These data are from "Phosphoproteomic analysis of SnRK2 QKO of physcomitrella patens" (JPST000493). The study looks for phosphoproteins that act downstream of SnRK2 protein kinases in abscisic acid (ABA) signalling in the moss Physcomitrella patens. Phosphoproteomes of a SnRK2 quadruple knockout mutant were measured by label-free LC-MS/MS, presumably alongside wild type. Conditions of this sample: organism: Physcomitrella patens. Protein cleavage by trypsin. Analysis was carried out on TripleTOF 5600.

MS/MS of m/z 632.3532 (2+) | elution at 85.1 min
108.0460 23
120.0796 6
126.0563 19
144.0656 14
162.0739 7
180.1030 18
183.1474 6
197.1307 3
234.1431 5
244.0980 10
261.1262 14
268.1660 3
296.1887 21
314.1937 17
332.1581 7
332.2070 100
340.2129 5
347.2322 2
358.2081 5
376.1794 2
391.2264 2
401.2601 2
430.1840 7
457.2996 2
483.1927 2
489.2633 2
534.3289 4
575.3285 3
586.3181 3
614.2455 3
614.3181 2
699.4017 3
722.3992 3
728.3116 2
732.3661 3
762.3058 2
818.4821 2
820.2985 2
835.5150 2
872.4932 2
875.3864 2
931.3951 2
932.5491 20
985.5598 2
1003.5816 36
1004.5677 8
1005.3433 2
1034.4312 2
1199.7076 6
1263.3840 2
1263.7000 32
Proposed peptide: LM[+15.9949]APIFVELSK
Match confidence: 99%
Mods: oxidation on M2
Chemical formula: C59H98N12O16S
Error: -2.1 ppm
Share of listed intensity explained: 32%
Bonds covered: 6 of 10
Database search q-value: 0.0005
Measured neutral mass: 1262.692 Da
Residues whose order the peaks leave open: L1-M2, P4-I5, V7-E8, S10-K11
Peak assignments:
* 1003.5816 = y9
* 1263.7000 = prec
* 932.5491 = y8
* 261.1262 = b2
* 332.1581 = b3
* 120.0796 = imm. F
* 358.2081 = internal PIF
* 234.1431 = y2
* 722.3992 = y6
* 268.1660 = b3-CH4SO
* 575.3285 = y5
* 586.3181 = internal PIFVE
* 699.4017 = internal PIFVEL
* 347.2322 = y3
* 985.5598 = y9-H2O
* 818.4821 = y7-NH3